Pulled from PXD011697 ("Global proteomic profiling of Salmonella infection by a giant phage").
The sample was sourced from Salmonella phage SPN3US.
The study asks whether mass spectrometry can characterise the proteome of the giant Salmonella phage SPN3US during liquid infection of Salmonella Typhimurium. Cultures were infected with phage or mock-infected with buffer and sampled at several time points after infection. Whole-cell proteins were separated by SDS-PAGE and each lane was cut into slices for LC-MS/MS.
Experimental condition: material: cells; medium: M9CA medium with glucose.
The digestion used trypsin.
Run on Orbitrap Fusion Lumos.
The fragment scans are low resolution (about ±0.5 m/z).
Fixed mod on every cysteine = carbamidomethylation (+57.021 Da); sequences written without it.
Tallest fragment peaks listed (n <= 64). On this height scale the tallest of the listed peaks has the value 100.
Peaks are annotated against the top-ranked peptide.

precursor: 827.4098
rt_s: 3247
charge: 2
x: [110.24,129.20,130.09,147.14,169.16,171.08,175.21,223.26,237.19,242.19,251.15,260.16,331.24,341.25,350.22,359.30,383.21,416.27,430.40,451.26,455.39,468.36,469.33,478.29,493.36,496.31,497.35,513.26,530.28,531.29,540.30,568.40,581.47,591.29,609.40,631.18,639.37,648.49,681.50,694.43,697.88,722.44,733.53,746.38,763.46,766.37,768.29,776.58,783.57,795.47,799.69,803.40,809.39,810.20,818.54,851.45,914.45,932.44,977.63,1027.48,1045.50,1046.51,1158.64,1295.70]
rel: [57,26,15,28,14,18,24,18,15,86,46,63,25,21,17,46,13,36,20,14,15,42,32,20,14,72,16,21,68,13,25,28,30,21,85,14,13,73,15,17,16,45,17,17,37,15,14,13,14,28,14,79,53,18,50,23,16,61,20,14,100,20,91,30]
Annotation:
immonium H: 110.24
y1-H2O: 129.20
y1: 147.14
b2-H2O: 171.08
b3-H2O: 242.19
b3: 260.16
a4: 331.24
b4-H2O or y3-H2O: 341.25
y3 or b4: 359.30
y4: 416.27
b5-H2O: 478.29
b5: 496.31
b5 M+1: 497.35
y5-NH3: 513.26
y5: 530.28
y5 M+1: 531.29
b6-H2O: 591.29
b6: 609.40
y12-H2O++ or b13-H2O++: 639.37
y12++ or b13++: 648.49
a7: 694.43
y13++: 697.88
b7: 722.44
y14++: 733.53
y7: 746.38
y8: 803.40
precursor-H2O++: 818.54
b8: 851.45
y9-H2O: 914.45
y9: 932.44
y10-H2O: 1027.48
y10: 1045.50
y10 M+1: 1046.51
y11: 1158.64
y12 or b13: 1295.70
Plausible peptides:
1. STAVHLLEGTDNGPDK, probability 0.99
Mods: none | Error: +2.7 ppm | Share of listed intensity explained: 69% | Cleavages seen: 10 of 15 | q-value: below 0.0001 | Measured neutral mass: 1652.805 Da